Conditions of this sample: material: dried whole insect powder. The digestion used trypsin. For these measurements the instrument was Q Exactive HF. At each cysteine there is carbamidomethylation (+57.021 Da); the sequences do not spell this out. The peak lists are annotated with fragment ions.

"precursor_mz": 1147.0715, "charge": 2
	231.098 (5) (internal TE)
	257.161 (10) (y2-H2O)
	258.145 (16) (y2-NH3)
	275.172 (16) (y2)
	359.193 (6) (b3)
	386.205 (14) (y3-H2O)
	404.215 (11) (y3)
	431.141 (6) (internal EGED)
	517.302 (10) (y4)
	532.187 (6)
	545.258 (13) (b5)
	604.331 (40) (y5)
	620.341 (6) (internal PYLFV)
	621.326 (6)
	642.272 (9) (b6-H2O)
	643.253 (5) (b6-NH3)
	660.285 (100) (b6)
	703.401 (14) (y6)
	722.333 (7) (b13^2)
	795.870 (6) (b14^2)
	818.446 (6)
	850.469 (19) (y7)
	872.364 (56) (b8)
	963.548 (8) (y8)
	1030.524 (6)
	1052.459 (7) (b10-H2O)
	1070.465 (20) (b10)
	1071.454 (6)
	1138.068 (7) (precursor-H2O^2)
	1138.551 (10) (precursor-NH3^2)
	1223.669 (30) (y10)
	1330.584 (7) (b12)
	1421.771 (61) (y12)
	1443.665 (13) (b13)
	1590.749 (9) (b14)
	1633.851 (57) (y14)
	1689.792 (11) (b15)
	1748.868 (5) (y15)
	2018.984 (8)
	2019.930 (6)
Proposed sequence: KTEGEDPDPTPYLFVSLEQK [confident]
Molecular formula: C103H157N23O36
Bond coverage: 12 of 19
Source protein: Myosin heavy chain isoform L (Mhc, A0A1B1NJ80)
Protein positions: 7-26
Order not shown by the fragments: K1-E3, G4-E5, P7-D8, P9-T10, P11-Y12, Q19-K20